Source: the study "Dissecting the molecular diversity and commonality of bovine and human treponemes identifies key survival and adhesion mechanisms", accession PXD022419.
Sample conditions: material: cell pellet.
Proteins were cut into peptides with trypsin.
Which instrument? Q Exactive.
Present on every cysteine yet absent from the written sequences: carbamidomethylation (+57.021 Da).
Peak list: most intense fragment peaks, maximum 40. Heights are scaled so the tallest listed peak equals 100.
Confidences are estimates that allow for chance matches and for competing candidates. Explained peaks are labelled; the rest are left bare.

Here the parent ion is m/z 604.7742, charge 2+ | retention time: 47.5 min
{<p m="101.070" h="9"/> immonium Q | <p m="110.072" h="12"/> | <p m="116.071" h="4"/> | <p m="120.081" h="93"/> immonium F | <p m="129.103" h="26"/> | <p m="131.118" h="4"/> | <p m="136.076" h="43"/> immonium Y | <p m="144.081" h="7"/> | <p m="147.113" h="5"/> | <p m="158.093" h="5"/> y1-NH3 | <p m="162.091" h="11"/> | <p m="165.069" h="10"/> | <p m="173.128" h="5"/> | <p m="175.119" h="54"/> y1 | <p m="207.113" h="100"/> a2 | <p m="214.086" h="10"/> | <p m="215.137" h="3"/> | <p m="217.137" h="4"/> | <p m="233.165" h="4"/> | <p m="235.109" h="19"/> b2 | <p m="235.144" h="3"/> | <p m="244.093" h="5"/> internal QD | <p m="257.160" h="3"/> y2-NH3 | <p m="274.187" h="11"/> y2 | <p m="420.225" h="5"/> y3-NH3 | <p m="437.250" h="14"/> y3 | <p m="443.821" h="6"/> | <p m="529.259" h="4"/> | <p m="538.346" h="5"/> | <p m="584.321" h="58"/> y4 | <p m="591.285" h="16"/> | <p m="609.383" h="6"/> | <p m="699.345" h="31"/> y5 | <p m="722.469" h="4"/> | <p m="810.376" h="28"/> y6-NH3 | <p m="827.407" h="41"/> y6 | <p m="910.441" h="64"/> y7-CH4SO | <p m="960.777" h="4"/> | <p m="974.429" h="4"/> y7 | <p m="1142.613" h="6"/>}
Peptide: SFM(+15.99)QDFYVR
Match confidence: 99%
Modifications: oxidation on M3
Formula: C55H77N13O16S
Intensity explained: 79%
Cleavages seen: 7 of 8
Measured neutral mass: 1207.534 Da
Stretches of unproven order: S1-F2